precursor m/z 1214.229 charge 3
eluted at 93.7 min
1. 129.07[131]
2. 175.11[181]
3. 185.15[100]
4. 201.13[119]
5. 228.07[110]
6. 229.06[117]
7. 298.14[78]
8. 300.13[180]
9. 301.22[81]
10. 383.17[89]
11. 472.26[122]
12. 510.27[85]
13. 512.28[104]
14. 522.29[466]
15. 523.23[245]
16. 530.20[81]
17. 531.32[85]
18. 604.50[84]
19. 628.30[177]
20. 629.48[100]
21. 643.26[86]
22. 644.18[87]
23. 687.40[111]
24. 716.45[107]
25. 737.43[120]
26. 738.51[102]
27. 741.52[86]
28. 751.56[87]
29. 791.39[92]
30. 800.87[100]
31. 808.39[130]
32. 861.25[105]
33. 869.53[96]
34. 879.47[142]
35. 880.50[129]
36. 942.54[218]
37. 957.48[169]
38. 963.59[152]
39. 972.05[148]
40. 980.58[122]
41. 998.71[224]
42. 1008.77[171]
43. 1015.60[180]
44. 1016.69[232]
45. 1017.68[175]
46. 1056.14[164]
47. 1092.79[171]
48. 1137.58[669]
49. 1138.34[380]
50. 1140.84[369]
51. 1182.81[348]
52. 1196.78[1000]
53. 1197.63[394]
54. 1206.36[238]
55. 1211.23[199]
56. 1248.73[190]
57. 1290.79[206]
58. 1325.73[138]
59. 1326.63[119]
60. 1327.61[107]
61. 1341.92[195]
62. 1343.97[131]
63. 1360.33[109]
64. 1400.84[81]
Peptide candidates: {"TEPMAWNETADLGLDIGAQGEALGYRQDDPSYR via the M+1 peak": "40%", "something unlisted": "60%"}
Interpreted peaks: 175.11 [y1], 300.13 [a3], 512.28 [b5-H2O], 522.29 [y4], 530.20 [b5], 716.45 [b6], 879.47 [b16++], 998.71 [y18++ or b19-H2O++], 1056.14 [y19++], 1137.58 [y31+++], 1140.84 [y21++], 1290.79 [y24++]

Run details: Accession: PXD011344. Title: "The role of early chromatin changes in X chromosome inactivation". The sample comes from Mus musculus. Proteolytic enzyme: trypsin. Instrument: Orbitrap Fusion; fragmentation: HCD. Expect fragment mass errors of up to 0.5 m/z.